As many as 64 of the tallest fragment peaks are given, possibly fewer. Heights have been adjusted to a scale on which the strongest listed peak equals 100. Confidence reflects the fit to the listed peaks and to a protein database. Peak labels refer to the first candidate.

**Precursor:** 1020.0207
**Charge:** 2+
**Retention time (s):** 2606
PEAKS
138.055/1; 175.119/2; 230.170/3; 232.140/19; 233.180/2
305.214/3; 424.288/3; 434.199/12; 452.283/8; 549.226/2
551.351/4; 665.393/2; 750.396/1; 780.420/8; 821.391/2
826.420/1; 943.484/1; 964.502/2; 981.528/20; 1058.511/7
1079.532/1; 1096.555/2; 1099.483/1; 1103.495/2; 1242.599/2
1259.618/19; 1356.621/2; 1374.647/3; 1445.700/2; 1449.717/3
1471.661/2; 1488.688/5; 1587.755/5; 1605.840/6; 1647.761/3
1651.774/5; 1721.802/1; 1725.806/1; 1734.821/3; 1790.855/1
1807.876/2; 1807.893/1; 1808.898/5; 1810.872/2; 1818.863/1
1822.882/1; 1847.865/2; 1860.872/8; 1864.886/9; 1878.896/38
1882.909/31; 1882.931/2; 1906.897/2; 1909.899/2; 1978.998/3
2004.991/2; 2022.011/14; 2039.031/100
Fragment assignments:
  175.12 y1
  232.14 y2
  305.21 cleaved tag
  424.29 a1
  434.20 y4
  452.28 b1
  549.23 y5
  551.35 b2
  665.39 b3
  750.40 internal-DK(tmtpro)DS
  780.42 b4
  943.48 b5
  964.50 y6-NH3
  981.53 y6
  1058.51 b6
  1079.53 y7-NH3
  1096.56 y7
  1242.60 y8-NH3
  1259.62 y8
  1374.65 y9
  1471.66 y10-NH3
  1488.69 y10
  1587.76 y11
  1605.84 b8
  1807.89 b10
  2039.03 precursor
Plausible peptides: {"(tmtpro)-FVNDYDK(tmtpro)DSDGR": "99%"}
Mods: a TMTpro tag on the N-terminus and a TMTpro tag on K7; Elemental formula: C76[13C]14H137N19[15N]4O30; Mass error: +0.8 ppm; Matched intensity: 60%; Backbone bonds with an ion: 10 of 11; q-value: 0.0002; Residues whose order the peaks leave open: S9-D10

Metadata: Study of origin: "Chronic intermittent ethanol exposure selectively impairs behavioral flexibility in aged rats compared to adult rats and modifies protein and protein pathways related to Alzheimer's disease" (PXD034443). Species: Rattus norvegicus. The sample: material: hippocampus; time: aged (70 weeks old at start); tmt mix: ethanol gavage and water gavage rats; fraction: 24. The sample was digested using trypsin. Instrument of acquisition: Q Exactive HF.